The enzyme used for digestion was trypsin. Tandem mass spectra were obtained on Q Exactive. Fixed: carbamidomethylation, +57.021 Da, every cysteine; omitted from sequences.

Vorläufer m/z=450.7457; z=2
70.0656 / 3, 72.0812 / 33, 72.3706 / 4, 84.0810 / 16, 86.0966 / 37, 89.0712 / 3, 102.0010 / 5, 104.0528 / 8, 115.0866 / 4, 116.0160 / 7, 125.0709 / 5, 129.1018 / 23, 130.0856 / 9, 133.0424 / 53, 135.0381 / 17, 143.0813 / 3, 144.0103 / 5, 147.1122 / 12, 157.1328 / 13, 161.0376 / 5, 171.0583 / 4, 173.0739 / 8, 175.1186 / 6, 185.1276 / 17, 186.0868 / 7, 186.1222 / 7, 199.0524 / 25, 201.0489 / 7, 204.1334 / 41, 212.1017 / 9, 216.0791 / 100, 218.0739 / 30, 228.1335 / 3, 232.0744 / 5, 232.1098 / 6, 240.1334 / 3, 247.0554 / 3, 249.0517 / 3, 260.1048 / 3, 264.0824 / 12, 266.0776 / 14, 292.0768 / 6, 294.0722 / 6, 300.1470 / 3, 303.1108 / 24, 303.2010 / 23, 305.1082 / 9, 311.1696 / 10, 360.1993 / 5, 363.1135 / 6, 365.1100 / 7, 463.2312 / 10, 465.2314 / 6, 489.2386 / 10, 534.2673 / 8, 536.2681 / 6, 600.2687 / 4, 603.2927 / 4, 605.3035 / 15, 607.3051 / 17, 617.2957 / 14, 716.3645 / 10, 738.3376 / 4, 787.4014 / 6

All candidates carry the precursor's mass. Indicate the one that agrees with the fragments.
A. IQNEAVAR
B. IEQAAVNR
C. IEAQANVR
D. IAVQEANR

Option D, IAVQEANR. Matched b and y fragment ions: 2 for A, 2 for B, 2 for C and 7 for D.

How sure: 99%
Fragment matches: L/I immonium (86.10), V immonium (72.08), b2 (185.13), y5 (617.30), a2 (157.13), y4 (489.24), y6 (716.36), y1 (175.12), y7 (787.40), y3 (360.20), y5-NH3 (600.27), y5-H2O^2+ (300.15)